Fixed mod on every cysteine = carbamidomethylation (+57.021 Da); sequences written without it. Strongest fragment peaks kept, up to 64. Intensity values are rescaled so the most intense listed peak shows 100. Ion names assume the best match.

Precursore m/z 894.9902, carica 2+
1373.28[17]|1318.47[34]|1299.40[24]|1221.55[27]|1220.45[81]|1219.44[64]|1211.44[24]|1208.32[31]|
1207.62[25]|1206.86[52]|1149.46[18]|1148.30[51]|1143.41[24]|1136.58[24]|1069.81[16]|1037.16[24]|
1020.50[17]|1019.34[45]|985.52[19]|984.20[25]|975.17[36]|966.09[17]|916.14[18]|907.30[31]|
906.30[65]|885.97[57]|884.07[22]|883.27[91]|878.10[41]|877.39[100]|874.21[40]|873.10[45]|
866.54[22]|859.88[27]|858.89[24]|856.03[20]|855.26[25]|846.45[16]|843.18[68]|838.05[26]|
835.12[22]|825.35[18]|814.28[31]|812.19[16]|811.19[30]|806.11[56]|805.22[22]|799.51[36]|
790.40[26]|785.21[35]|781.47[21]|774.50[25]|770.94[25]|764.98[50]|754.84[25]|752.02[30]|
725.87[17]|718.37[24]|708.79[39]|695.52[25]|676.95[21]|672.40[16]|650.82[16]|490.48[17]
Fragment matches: {"718.37": "y6", "805.22": "y7 +S", "906.30": "y8 +T", "1019.34": "y9 +I", "1148.30": "y10 +E", "1219.44": "y11 +A", "1318.47": "y12 +V", "774.50": "y14^2+ +TQ", "883.27": "b8", "984.20": "b9 +T", "1299.40": "b12 +SDI", "855.26": "a8", "885.97": "parent-18^2+", "907.30": "y8 13C", "1020.50": "y9 13C", "1149.46": "y10 13C"}
ID: LQTQVAEITSDITTIR (secure)
Mods: none; Elemental formula: C76H133N21O28; Matched intensity: 30%; Bonds covered: 9 of 15; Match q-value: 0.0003; Source protein: Flavodoxin-like domain-containing protein (KP509_22G003200, A0A8T2S5E4); Location: 73-88

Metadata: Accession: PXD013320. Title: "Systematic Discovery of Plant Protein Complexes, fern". Organism of origin: Ceratopteris richardii. Native protein complexes of fern (Ceratopteris richardii) frond extract were separated by size exclusion chromatography to profile co-fractionating proteins. Runs are consecutive fractions of a single separation, with no treatment comparison. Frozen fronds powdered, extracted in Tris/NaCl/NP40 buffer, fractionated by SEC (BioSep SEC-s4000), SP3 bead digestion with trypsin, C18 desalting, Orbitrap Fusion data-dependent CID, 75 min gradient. Conditions of this sample: run type: fraction series; material: frond extract; extract: native extract, size exclusion chromatography. The protease here was trypsin. The data come from Orbitrap Fusion. Fragment tolerance: 0.5 m/z.